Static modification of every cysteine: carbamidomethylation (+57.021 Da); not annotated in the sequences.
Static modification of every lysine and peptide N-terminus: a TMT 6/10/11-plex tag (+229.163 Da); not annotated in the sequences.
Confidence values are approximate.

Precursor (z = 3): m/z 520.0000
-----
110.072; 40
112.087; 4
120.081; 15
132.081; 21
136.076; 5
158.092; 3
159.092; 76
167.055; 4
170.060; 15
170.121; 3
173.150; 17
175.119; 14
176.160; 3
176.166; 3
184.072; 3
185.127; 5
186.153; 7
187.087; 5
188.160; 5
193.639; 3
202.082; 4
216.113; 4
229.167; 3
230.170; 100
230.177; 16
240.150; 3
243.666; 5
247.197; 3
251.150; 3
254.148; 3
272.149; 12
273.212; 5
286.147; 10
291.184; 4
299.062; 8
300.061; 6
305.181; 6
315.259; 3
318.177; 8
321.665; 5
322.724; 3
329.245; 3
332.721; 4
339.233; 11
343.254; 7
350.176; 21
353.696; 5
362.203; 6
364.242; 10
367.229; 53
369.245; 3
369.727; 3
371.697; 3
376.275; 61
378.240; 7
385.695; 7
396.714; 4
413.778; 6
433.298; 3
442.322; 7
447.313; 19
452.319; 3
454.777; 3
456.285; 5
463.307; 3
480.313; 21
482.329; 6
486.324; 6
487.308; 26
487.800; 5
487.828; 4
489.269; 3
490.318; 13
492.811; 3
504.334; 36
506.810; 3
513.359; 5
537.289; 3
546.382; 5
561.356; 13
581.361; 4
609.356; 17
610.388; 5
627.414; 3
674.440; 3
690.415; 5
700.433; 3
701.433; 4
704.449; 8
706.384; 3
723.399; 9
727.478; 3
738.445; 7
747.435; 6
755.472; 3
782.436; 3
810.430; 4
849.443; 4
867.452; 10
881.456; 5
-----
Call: RLQQVGTVAK
Chance of being right: 0.90
Could also be: n/a
Modifications: only the fixed ones
Elemental formula: C63[13C]8H126N18[15N]2O18
Calculated mass: 1556.9768 Da
Error: +0.9 ppm
Intensity explained: 25%
Cleavages seen: 8 of 9
Protein: Mitochondrial amidoxime reducing component 2 (MTARC2, Q969Z3)
Neutral mass: 1556.978 Da
Stretches of unproven order: L2-Q3
Peak annotations: 112.087 (imm. R-NH3), 193.639 (b1²⁺), 230.170 (intact tag), 369.727 (b4-NH3²⁺), 376.275 (y1), 378.240 (b4²⁺), 447.313 (y2), 456.285 (b6²⁺), 482.329 (b2-NH3), 506.810 (b7²⁺), 546.382 (y3), 610.388 (b3-NH3), 627.414 (b3), 704.449 (y5), 727.478 (a4), 738.445 (b4-NH3), 755.472 (b4)

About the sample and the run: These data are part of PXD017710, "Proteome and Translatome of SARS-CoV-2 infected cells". Sample source (organism): Homo sapiens. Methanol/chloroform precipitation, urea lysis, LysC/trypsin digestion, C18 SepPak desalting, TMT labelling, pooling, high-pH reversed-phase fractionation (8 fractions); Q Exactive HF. Sample conditions: run type: fraction series; material: cells; fraction: 7. Digestion enzyme: trypsin. The measurements used Q Exactive HF as the mass spectrometer and HCD for fragmentation.